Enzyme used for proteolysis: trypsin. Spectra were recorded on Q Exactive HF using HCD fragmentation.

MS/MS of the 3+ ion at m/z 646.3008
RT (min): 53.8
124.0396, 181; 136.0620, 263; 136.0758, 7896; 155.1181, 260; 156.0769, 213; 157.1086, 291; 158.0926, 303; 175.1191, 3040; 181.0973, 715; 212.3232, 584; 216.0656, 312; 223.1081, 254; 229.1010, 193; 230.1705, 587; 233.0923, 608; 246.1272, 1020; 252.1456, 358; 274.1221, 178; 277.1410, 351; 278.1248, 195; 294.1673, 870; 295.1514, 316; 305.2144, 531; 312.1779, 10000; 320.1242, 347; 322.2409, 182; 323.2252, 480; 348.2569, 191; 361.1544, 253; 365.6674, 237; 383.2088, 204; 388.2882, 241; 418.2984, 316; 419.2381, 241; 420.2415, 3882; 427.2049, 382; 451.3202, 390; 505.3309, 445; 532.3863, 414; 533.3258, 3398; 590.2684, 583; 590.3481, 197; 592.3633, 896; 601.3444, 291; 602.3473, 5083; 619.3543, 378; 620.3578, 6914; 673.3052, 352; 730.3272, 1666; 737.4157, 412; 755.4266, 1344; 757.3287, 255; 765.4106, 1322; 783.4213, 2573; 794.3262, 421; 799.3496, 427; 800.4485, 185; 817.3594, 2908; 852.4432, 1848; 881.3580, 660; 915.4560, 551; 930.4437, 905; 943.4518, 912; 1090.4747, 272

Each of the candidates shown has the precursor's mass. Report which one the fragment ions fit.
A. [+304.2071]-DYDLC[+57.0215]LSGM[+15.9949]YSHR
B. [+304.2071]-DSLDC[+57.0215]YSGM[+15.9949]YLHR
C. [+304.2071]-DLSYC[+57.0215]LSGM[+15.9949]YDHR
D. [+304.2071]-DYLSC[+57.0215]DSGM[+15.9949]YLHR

Candidate C. b and y ion matches: 3 for A, 4 for B, 11 for C and 5 for D.

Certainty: 0.99
Peak labels: 136.0758: Y immonium, 157.1086: y1-18, 158.0926: y1-17, 175.1191: y1, 246.1272: int(C[+57.0215]L-28), 274.1221: int(C[+57.0215]L), 294.1673: y2-18, 295.1514: y2-17, 305.2144: tag ion, 312.1779: y2, 361.1544: int(C[+57.0215]LS), 420.2415: b1, 427.2049: y3, 505.3309: a2, 533.3258: b2, 590.2684: y4, 592.3633: a3, 602.3473: b3-18, 620.3578: b3, 673.3052: y5-64, 730.3272: y6-64, 755.4266: a4, 765.4106: b4-18, 783.4213: b4, 794.3262: y6, 817.3594: y7-64, 881.3580: y7, 915.4560: a5, 930.4437: y8-64, 943.4518: b5, 1090.4747: y9-64